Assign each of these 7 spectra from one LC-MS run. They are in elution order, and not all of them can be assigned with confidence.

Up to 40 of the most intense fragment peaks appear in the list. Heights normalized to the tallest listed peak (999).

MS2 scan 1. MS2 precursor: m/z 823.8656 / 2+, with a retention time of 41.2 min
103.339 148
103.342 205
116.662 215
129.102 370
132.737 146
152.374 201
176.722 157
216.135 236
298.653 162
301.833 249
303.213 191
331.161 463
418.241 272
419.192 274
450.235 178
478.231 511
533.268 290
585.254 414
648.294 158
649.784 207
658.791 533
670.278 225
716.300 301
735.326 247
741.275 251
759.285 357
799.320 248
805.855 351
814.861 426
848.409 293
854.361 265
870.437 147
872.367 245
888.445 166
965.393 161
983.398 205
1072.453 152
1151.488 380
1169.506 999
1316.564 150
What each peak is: y2 +RK = 303.21; y3 +D = 418.24; y4 +D = 533.27; y5 +D = 648.29; y6 +S = 735.33; y7 +I = 848.41; y9 +AE[Cation:Al] = 1072.45; y10 +P = 1169.51; y10(2+) = 585.25; y11 +F = 1316.56; y11(2+) = 658.79; y12(2+) +D = 716.30; b2 +SK = 216.14; b3 +D = 331.16; b4 +F = 478.23; b7 +PAE[Cation:Al] = 799.32; y1-H2O = 129.10; y8-H2O = 983.40; y10-H2O = 1151.49; y11-H2O(2+) = 649.78; a4 = 450.24; precursor-H2O(2+) = 814.86
Ranking:
  SKDFPAEISDDDRK plus an aluminium ion in place of three protons (+23.958 Da), site not determined: probable

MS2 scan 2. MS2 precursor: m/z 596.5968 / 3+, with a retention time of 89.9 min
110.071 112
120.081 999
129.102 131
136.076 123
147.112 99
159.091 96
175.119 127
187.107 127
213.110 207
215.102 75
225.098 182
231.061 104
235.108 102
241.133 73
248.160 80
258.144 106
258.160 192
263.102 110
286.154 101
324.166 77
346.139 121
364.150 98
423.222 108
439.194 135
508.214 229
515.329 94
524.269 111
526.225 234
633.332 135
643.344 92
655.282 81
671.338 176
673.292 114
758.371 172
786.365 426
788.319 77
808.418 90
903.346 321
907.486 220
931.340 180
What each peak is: y1 +K = 147.11; y3 +FT[Formyl] = 423.22; y4 +T = 524.27; y5 +F = 671.34; y6 +D = 786.37; b2 +HS = 225.10; b3 +V = 324.17; b4 +D = 439.19; b5 +S = 526.23; b6 +F = 673.29; b7 +D = 788.32; b8 +D = 903.35; y1-H2O = 129.10; y2-H2O = 258.14; b5-H2O = 508.21; b6-H2O = 655.28; SV internal = 187.11; VD internal = 215.10; DD internal = 231.06; SF internal = 235.11; FD internal = 263.10; DFT-H2O internal = 346.14; DFT internal = 364.15; imm H = 110.07; imm F = 120.08
Ranking:
  HSVDSFDDVDFTFT[Formyl]K: favoured
  HSVDSFDDVDFT[Formyl]FTK: outside chance
The fragments leave the site open.

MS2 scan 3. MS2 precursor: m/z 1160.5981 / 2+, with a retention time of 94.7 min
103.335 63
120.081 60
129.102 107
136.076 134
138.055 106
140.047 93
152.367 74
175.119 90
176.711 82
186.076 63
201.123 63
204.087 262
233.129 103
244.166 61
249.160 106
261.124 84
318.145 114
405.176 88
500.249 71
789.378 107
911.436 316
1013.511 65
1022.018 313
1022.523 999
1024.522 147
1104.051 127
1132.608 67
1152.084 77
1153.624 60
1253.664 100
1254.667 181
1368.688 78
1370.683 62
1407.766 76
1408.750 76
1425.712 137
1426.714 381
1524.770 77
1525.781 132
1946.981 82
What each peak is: y1 +R = 175.12; y7 = 911.44; y8 +L = 1024.52; y10 +TK = 1253.66; y11 +D = 1368.69; y12 +G = 1425.71; y13 +V = 1524.77; a2 = 249.16; PYG internal = 318.15; PYGS internal = 405.18; imm F = 120.08; imm Y = 136.08; y10+i = 1254.67; y12+i = 1426.71; y13+i = 1525.78
Ranking:
  LYPYGSLVGDTKLPSFNQYR at M+2: probable
PTMs: none

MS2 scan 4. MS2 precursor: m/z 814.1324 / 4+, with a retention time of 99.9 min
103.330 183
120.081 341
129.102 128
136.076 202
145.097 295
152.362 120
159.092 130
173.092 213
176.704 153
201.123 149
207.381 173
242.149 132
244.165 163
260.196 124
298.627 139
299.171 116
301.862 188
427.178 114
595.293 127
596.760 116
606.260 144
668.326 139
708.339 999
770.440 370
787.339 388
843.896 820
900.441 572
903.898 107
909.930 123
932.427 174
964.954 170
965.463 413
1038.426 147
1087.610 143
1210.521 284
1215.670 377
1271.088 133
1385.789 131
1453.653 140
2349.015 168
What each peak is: y6 = 787.34; y9(2+) +RFV = 595.29; y11(2+) +PE = 708.34; y14(2+) +GVD = 843.90; y15(2+) +L = 900.44; y16(2+) +E = 964.95; b2 +TA = 173.09; b9 = 932.43; b11 +YD = 1210.52; b11-H2O(2+) = 596.76; b17-H2O(2+) = 909.93; a2 = 145.10; GTMH internal = 427.18; imm F = 120.08; imm Y = 136.08; y16(2+)+i = 965.46
Ranking:
  TAGTMHIGYYDLELGVDPERFVPPREC[Carbamidomethyl]E at M+2: probable
PTMs: carbamidomethylation on C27

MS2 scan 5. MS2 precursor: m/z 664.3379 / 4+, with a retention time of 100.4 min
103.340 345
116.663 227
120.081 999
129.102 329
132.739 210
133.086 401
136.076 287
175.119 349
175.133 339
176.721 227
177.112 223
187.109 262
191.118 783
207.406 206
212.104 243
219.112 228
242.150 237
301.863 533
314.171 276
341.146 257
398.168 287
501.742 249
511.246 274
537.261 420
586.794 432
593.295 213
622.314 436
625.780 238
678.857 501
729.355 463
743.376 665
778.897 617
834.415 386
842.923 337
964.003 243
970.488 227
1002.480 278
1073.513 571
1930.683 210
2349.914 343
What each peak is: none
Ranking: no peptide assigned

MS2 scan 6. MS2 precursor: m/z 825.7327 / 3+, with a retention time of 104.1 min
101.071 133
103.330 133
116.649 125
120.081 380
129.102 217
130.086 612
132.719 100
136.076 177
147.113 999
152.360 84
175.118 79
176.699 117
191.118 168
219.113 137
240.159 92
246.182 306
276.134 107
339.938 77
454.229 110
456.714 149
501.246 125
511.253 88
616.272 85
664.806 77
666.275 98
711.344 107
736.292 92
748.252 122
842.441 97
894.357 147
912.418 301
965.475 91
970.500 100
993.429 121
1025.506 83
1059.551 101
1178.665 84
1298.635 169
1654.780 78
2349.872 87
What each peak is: y1 +K = 147.11; y2 +V = 246.18; y6 = 736.29; y8 +AS = 894.36; y9 +V = 993.43; b2 +AF = 219.11; b3 +G = 276.13; b6 +PGA = 501.25; b7 +D = 616.27; b9 +IL = 842.44; b10 +Q = 970.50; b13 +QAE = 1298.64; y1-H2O = 129.10; y1-NH3 = 130.09; b8-H2O = 711.34; a2 = 191.12; PGADI internal = 454.23; imm Q = 101.07; imm F = 120.08
Ranking:
  AFGPGADILQQAELAVASHSDC[Trioxidation]VK: probable
PTMs: trioxidation on C22; Precursor mass error: +0.6 ppm

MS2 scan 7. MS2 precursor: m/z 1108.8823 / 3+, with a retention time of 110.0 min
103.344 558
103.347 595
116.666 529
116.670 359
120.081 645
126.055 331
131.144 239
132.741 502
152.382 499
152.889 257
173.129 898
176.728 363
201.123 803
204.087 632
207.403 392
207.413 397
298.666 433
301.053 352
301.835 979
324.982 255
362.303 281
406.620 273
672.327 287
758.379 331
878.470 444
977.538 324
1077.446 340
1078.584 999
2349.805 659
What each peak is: y8 = 878.47; y9 +V = 977.54; y10 +T = 1078.58; b2 +TV = 201.12; a2 = 173.13; imm F = 120.08
Ranking:
  TVEPSGLLFHTQMGGGQSGDFVTVELFGGSLR at M+1: uncertain

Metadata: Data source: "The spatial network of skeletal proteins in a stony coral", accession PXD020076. Sampled organism(s): Stylophora pistillata. Conditions of this sample: material: skeleton (cleaned skeletal powder); treatment: BS3 cross-linking; extract: EDTA-soluble skeletal organic matrix. Proteins were proteolysed with trypsin. Instrument of acquisition: Q Exactive HF.